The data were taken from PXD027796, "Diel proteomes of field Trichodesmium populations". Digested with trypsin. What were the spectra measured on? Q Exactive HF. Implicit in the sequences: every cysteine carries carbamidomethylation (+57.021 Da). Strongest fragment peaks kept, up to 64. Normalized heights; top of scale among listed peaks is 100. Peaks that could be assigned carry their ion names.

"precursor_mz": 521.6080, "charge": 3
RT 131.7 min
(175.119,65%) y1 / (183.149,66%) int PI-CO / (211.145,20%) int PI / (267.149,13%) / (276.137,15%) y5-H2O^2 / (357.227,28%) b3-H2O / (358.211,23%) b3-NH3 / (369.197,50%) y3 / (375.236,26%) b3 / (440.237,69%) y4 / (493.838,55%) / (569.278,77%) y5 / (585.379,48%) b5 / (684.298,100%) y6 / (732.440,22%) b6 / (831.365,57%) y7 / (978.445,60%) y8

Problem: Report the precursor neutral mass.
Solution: 1561.802 Da, i.e. (m/z − 1.00728) × 3.

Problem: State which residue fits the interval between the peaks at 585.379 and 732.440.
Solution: A difference of 147.061 is observed; it matches phenylalanine (F), residue mass 147.068.

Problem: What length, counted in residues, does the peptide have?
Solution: 13 residues.

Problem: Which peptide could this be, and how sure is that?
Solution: KFVPIFFDEAGHR
Probability: 99%

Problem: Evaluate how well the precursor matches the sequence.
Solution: The calculated value is m/z 521.6087, and the resulting error is -1.3 ppm.